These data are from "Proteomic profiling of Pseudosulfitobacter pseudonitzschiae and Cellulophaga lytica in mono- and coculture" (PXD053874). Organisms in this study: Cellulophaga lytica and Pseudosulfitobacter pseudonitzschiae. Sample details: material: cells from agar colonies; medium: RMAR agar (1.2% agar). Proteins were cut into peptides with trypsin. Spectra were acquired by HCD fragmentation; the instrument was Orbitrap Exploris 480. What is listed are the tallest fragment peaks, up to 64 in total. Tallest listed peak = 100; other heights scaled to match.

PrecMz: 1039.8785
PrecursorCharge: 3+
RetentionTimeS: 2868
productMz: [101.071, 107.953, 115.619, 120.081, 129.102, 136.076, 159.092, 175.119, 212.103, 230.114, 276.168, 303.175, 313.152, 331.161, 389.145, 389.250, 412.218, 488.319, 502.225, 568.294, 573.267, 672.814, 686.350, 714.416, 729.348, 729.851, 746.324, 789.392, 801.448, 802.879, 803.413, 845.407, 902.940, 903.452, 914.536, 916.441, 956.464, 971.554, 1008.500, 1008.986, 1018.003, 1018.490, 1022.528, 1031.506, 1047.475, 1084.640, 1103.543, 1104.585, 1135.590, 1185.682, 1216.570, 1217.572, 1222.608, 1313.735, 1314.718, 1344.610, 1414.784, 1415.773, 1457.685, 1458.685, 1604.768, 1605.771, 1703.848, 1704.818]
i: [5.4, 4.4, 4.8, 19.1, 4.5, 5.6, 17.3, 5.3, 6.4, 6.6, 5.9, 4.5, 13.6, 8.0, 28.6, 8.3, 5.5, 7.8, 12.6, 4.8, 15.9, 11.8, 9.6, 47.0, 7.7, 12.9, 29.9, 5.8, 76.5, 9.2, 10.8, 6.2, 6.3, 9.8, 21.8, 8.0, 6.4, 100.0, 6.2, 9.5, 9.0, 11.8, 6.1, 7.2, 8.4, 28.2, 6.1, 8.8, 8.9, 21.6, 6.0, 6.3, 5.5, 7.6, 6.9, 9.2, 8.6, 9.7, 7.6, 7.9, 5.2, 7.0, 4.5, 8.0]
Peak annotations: y1 = 175.119, y2 = 276.168, y3 = 389.250, y4 = 488.319, y6 = 714.416, y7 = 801.448, y8 = 914.536, y9 = 971.554, y10 = 1084.640, y11 = 1185.682, y12 = 1313.735, y13 = 1414.784, b3 = 389.145, b4 = 502.225, b5 = 573.267, b6 = 686.350, b12 = 1344.610, b12 2+ = 672.814, b13 = 1457.685, b13 2+ = 729.348, b14 = 1604.768, b14 2+ = 802.879, b15 = 1703.848, b16 2+ = 902.940, b18-H2O 2+ = 1008.500, b18-NH3 2+ = 1008.986, TQ-H2O internal = 212.103, TQ internal = 230.114, TQT-H2O internal = 313.152, TQT internal = 331.161, imm(Q) = 101.071, imm(F) = 120.081, imm(W) = 159.092, b13 2+ M+1 = 729.851, b13 M+1 = 1458.685, b14 M+1 = 1605.771
Top hit: SDWIALDDKGDQLFVTQTLGLSPEVLTR
Confidence: firm
Modified residues: none
Chemical formula: C139H221N35O46
Intensity explained: 73%
Protein match: N-acetylglucosamine kinase (Celly_2599, F0R9S1)
Location: 12-39
Protein's organism: Cellulophaga lytica
Measured neutral mass: 3116.614 Da
Residues the ladder does not order: S1-W3, D7-Q12, P23-E24